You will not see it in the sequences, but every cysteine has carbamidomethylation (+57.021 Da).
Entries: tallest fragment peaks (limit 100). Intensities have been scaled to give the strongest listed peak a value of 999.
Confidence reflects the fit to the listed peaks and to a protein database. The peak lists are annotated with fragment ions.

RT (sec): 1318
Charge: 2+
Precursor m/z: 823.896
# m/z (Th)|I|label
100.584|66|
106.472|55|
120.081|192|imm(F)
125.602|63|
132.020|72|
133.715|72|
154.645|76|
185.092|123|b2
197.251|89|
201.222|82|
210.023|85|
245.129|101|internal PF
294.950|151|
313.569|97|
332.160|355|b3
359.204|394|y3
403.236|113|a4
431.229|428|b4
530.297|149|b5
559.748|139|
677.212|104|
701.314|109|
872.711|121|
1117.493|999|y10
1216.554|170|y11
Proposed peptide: SPFVVPVTEGCDPSR (confidence 90%)
Modifications: only the fixed ones
Calculated monoisotopic mass: 1645.7770 Da
Bond coverage: 5 of 14
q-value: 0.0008
Precursor neutral mass: 1645.777 Da

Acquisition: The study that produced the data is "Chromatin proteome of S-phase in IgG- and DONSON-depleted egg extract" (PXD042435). Origin (species): Xenopus laevis. Conditions of this sample: material: egg extract replicating chromatin; fraction: band 02. For digestion, trypsin was used. Mass spectrometer used: Orbitrap Fusion Lumos.